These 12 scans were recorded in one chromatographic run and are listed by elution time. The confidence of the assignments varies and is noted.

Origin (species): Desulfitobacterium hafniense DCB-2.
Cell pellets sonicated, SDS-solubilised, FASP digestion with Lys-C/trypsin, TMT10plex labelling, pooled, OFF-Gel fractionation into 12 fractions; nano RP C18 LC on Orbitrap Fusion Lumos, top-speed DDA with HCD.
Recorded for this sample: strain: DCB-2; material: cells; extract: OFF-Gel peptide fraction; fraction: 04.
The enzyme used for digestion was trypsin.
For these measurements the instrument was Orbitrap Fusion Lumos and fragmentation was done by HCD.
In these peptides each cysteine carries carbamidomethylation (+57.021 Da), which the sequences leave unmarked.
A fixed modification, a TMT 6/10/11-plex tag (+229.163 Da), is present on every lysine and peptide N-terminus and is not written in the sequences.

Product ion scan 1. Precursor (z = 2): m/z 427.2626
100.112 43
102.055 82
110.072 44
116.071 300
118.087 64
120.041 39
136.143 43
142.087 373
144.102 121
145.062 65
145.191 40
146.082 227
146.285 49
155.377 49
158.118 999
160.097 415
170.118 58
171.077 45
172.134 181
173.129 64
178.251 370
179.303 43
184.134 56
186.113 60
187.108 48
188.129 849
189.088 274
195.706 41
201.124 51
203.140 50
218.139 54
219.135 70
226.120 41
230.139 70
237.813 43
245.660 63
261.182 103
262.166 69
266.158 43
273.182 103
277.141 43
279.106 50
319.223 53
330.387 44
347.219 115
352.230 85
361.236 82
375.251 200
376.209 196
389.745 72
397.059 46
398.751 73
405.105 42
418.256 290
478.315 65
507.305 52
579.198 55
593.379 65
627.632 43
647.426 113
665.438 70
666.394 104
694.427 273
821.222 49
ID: unassigned
Neutral mass: 852.511 Da

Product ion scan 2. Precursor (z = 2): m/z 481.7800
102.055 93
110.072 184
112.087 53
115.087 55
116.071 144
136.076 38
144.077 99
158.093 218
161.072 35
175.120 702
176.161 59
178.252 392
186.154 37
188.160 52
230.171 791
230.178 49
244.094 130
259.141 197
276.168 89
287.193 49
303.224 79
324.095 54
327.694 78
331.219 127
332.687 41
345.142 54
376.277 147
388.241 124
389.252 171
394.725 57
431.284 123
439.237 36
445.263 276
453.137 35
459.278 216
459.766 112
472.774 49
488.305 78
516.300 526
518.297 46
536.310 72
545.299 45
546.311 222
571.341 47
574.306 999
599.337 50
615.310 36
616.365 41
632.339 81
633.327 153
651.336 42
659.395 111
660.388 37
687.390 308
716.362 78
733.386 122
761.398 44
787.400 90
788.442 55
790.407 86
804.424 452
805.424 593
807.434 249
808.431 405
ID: TGGITER
Confidence: low, 45%
Other candidates: anything else - low, 55%
Neutral mass: 961.545 Da
Identified fragments:
102.055 93 imm. E
110.072 184 none
112.087 53 imm. R-NH3
115.087 55 none
116.071 144 none
136.076 38 none
144.077 99 none
158.093 218 y1-NH3
161.072 35 none
175.120 702 y1
176.161 59 none
178.252 392 none
186.154 37 none
188.160 52 none
230.171 791 cleaved tag
230.178 49 none
244.094 130 none
259.141 197 none
276.168 89 none
287.193 49 none
303.224 79 a1
324.095 54 none
327.694 78 none
331.219 127 b1
332.687 41 none
345.142 54 none
376.277 147 none
388.241 124 b2
389.252 171 none
394.725 57 none
431.284 123 none
439.237 36 none
445.263 276 b3
453.137 35 none
459.278 216 none
459.766 112 none
472.774 49 parent-H2O++
488.305 78 none
516.300 526 none
518.297 46 y4
536.310 72 none
545.299 45 none
546.311 222 none
571.341 47 none
574.306 999 none
599.337 50 none
615.310 36 y6-NH3
616.365 41 none
632.339 81 y6
633.327 153 none
651.336 42 none
659.395 111 b5
660.388 37 none
687.390 308 none
716.362 78 none
733.386 122 none
761.398 44 none
787.400 90 none
788.442 55 b6
790.407 86 none
804.424 452 none
805.424 593 none
807.434 249 none
808.431 405 none

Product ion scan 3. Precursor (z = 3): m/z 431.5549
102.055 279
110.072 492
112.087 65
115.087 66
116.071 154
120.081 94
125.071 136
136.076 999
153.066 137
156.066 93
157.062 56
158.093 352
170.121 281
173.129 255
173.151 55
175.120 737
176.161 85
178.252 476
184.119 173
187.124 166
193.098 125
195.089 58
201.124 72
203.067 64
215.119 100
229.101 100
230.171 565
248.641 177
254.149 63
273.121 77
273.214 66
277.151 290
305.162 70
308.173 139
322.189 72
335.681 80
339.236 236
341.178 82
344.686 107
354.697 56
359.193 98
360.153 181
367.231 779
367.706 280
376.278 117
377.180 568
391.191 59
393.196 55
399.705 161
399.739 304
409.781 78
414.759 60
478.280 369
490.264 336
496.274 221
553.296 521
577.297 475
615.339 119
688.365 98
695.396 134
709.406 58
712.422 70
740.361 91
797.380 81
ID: unidentified
Neutral mass: 1291.643 Da

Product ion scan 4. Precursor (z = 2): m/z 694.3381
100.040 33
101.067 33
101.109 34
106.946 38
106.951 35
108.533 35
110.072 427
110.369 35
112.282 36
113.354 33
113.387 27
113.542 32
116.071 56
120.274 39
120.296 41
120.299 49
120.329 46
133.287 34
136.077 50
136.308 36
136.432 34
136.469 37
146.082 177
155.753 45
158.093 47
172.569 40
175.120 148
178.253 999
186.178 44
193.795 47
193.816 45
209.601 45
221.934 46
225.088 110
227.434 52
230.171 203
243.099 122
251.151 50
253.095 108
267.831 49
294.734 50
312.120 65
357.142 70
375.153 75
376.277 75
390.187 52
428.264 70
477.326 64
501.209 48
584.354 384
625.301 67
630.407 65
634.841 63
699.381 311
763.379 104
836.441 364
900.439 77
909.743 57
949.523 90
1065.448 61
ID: no peptide assigned
Neutral mass: 1386.662 Da

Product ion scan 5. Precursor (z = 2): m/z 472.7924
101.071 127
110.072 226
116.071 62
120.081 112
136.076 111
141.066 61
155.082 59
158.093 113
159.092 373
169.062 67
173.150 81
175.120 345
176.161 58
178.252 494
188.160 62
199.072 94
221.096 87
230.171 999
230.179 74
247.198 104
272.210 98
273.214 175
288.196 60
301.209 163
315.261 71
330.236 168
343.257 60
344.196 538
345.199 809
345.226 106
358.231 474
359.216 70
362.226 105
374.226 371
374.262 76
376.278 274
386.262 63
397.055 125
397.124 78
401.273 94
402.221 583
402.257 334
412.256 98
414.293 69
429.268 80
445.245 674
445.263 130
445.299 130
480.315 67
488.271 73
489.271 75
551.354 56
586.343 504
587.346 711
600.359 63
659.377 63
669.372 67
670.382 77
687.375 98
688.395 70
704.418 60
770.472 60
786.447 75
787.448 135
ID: none found
Neutral mass: 943.570 Da

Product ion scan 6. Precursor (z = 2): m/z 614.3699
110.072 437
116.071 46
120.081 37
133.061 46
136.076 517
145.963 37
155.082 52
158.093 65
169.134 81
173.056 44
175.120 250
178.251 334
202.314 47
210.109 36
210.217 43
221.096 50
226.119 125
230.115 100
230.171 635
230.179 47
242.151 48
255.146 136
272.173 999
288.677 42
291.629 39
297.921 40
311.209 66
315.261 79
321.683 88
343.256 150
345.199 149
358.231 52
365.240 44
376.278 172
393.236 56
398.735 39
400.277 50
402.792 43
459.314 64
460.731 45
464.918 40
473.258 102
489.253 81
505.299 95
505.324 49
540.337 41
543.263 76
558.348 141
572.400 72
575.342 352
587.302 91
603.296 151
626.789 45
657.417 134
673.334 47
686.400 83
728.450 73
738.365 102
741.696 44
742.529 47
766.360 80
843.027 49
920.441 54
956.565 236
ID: IGSAVAIDPR
Confidence: fairly high, 90%
Modifications: only the fixed ones | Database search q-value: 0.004 | Neutral mass: 1226.725 Da
Identified fragments:
110.072 437 none
116.071 46 none
120.081 37 none
133.061 46 none
136.076 517 none
145.963 37 none
155.082 52 none
158.093 65 y1-NH3
169.134 81 none
173.056 44 none
175.120 250 y1
178.251 334 none
202.314 47 none
210.109 36 none
210.217 43 none
221.096 50 none
226.119 125 none
230.115 100 none
230.171 635 cleaved tag
230.179 47 none
242.151 48 AVA internal
255.146 136 y2-NH3
272.173 999 y2
288.677 42 none
291.629 39 none
297.921 40 none
311.209 66 none
315.261 79 a1
321.683 88 none
343.256 150 b1
345.199 149 none
358.231 52 none
365.240 44 none
376.278 172 none
393.236 56 none
398.735 39 none
400.277 50 b2
402.792 43 none
459.314 64 a3
460.731 45 none
464.918 40 none
473.258 102 none
489.253 81 none
505.299 95 none
505.324 49 none
540.337 41 b4-H2O
543.263 76 none
558.348 141 b4
572.400 72 none
575.342 352 none
587.302 91 none
603.296 151 none
626.789 45 none
657.417 134 b5
673.334 47 none
686.400 83 none
728.450 73 b6
738.365 102 none
741.696 44 none
742.529 47 none
766.360 80 none
843.027 49 none
920.441 54 none
956.565 236 b8

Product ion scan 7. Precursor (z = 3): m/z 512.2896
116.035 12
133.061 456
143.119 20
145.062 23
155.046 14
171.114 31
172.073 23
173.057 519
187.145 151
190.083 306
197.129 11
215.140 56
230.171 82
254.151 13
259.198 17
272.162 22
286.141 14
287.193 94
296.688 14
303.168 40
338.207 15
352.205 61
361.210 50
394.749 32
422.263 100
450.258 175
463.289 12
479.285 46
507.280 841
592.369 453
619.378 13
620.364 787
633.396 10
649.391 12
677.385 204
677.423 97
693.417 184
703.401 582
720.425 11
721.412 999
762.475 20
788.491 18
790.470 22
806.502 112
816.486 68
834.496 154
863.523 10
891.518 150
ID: no reliable match
Neutral mass: 1533.847 Da

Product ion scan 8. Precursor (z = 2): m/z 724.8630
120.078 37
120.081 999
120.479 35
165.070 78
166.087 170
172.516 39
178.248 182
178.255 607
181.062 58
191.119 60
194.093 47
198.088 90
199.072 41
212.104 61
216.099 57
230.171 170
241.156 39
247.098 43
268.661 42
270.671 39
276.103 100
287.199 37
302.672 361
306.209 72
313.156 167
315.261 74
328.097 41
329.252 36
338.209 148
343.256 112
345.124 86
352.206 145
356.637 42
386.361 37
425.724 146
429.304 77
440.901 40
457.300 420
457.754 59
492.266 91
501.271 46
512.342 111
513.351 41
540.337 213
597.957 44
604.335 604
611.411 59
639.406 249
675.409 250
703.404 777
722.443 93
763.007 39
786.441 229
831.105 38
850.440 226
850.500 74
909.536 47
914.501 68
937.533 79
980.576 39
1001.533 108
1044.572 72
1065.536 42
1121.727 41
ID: unassigned
Neutral mass: 1447.711 Da

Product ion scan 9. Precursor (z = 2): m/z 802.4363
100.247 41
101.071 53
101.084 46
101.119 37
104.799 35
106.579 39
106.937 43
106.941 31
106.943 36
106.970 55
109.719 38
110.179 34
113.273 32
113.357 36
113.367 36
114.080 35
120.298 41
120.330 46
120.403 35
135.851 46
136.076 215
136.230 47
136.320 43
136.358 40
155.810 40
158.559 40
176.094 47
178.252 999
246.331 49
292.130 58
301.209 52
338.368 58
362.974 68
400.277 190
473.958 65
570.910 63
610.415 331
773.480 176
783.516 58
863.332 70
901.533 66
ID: no peptide assigned
Neutral mass: 1602.858 Da

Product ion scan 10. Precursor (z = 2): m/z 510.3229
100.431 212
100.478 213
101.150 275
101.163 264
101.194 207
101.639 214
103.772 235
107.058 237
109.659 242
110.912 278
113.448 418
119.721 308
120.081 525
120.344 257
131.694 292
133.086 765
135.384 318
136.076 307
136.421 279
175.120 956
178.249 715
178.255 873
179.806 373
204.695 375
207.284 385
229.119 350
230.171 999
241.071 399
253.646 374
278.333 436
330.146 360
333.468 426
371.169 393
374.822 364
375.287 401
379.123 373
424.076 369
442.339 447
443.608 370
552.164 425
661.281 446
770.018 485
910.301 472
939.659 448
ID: unassigned
Neutral mass: 1018.631 Da

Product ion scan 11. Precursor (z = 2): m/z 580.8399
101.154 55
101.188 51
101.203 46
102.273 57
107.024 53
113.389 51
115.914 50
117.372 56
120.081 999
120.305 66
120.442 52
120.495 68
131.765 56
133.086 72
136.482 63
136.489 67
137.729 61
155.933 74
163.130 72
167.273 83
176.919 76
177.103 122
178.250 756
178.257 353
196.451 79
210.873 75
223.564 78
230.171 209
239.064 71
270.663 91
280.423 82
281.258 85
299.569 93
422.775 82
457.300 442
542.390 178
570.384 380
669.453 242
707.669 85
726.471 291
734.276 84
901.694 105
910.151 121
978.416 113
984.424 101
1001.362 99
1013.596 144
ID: no reliable match
Neutral mass: 1159.665 Da

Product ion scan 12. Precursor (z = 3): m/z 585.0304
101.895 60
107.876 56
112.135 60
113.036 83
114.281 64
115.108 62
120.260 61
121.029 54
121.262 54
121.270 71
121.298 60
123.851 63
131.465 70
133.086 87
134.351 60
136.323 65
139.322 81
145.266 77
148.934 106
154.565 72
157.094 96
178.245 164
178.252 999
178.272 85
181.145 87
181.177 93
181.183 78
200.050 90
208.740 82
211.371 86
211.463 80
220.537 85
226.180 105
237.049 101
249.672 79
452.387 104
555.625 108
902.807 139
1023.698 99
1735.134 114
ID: unknown
Neutral mass: 1752.069 Da